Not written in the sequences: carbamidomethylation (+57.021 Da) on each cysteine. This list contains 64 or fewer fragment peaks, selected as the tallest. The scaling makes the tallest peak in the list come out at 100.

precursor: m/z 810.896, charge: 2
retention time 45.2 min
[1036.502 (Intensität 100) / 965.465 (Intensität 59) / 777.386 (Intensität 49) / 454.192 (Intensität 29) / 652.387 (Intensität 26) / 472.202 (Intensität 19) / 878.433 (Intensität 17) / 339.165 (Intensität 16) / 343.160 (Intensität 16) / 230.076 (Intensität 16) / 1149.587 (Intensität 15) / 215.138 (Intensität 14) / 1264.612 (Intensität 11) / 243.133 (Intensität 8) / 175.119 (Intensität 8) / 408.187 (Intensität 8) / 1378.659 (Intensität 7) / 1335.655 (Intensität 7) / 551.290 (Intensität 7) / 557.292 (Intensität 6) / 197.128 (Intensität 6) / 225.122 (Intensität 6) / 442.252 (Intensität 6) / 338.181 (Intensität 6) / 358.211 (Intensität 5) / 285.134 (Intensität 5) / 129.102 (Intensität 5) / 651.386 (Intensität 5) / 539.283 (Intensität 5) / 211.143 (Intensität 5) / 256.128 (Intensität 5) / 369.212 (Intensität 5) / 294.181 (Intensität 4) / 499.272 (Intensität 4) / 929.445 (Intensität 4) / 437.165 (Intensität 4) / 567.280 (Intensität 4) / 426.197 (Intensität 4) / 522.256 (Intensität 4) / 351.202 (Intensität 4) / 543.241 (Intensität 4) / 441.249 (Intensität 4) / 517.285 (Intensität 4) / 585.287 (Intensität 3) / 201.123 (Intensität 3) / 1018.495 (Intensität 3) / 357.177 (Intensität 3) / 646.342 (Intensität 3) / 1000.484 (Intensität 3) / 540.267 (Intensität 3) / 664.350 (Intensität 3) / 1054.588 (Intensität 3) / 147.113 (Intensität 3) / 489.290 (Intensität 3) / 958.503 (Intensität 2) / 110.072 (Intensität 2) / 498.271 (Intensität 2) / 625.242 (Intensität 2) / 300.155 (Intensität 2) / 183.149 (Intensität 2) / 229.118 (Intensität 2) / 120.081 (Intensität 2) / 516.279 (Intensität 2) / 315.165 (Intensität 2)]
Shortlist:
  ELNDIASTPENVYR [99%]
Formula: C69H109N19O26
Calculated mass: 1619.7791 Da
Measured neutral mass: 1619.777 Da
Fragment matches: 175.12 -> y(1), 201.12 -> DI-CO internal, 215.14 -> a(2), 225.12 -> b(2)-H2O, 229.12 -> DI internal, 230.08 -> ND internal, 243.13 -> b(2), 300.16 -> DIA internal, 338.18 -> y(2), 339.17 -> b(3)-H2O, 343.16 -> LND internal, 357.18 -> b(3), 454.19 -> b(4)-H2O, 472.20 -> b(4), 551.29 -> y(4), 557.29 -> a(5), 567.28 -> b(5)-H2O, 585.29 -> b(5), 777.39 -> y(6), 878.43 -> y(7), 965.47 -> y(8), 1018.50 -> y(9)-H2O, 1036.50 -> y(9), 1149.59 -> y(10), 1264.61 -> y(11), 1378.66 -> y(12)

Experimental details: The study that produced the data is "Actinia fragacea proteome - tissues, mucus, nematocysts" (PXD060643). Organism of origin: Actinia fragacea. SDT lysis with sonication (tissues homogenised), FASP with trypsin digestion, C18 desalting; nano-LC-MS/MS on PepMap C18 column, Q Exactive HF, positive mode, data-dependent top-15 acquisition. Proteolysis was carried out with trypsin. Tandem mass spectra were obtained on Q Exactive HF.